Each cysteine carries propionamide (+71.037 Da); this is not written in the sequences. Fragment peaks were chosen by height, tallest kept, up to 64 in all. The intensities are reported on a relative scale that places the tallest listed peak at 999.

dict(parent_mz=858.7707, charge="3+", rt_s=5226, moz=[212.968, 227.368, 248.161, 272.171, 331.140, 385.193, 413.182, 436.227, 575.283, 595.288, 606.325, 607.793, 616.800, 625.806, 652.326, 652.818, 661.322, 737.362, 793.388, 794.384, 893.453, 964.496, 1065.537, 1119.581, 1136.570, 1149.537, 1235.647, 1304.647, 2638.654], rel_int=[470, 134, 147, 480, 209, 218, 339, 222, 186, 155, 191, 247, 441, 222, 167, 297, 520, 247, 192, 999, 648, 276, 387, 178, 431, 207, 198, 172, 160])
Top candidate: QMAVSYITATTTAVATAVGMNMLTK
Chance of being right: 0.90
Elemental formula: C110H188N28O36S3; Error: -0.0 ppm; Bonds covered: 11 of 24; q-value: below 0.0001; Protein: Sideroflexin-2 (SFXN2, Q5EA43); Position in protein: 145-169; Precursor neutral mass: 2573.290 Da
Annotated peaks:
248.161 → y2 +TK
606.325 → y5 +NML
737.362 → y6 +M
794.384 → y7 +G
893.453 → y8 +V
964.496 → y9 +A
1065.537 → y10 +T
1136.570 → y11 +A
1235.647 → y12 +V
331.140 → b3 +QMA
793.388 → b7
413.182 → b4-NH3
1149.537 → b11-H2O

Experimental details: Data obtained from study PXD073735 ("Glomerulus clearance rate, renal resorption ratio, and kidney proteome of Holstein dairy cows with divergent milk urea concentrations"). Sample species: Bos taurus. The protein sample was treated with trypsin for digestion. The experiment used Q Exactive HF as its mass spectrometer.